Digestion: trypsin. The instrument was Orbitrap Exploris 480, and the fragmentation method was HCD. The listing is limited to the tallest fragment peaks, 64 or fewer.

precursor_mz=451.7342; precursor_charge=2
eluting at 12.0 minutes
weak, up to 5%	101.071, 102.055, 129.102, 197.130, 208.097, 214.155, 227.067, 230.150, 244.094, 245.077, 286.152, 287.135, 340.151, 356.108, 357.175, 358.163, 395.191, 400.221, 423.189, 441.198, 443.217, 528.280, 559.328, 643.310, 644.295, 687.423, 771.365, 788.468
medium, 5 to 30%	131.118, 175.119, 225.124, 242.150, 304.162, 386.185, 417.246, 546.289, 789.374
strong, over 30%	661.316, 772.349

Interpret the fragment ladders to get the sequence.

A precursor at m/z 451.7342 with charge 2+ means a neutral mass of 901.454 Da.

y series, reading in from the C-terminus, initial value water plus a proton (19.018):
y1 175.119: +156.101 = R
y2 304.162: +129.043 = E
y3 417.246: +113.084 = L/I
y4 546.289: +129.043 = E
y5 661.316: +115.027 = D
y6 789.374: +128.058 = Q
Difference between MH+ and the last y ion: 113.09 = L/I

b ions: N-terminus first, starting mass one proton (1.007):
b2 242.150: +241.143 = tentatively L/I + Q, order unknown
b3 357.175: +115.025 = D

Result: LQDEIER, 901.451 Da (calculated). The steps do not tell L from I, so the letters chosen there are not shown by the ladders.

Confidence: very high, 99%
Peak labels:
661.316 y5
772.349 y6-NH3
789.374 y6
546.289 y4
386.185 y6-H2O^2+
417.246 y3
242.150 b2
175.119 y1
225.124 b2-NH3
304.162 y2
771.365 y6-H2O
528.280 y4-H2O
287.135 y2-NH3
644.295 y5-NH3
244.094 int. QD
245.077 int. DE
227.067 int. DE-H2O
395.191 y6^2+
357.175 b3
214.155 a2
643.310 y5-H2O
101.071 imm(Q)
400.221 y3-NH3
286.152 y2-H2O
340.151 b3-NH3
102.055 imm(E)
358.163 int. DEI
443.217 parent-NH3^2+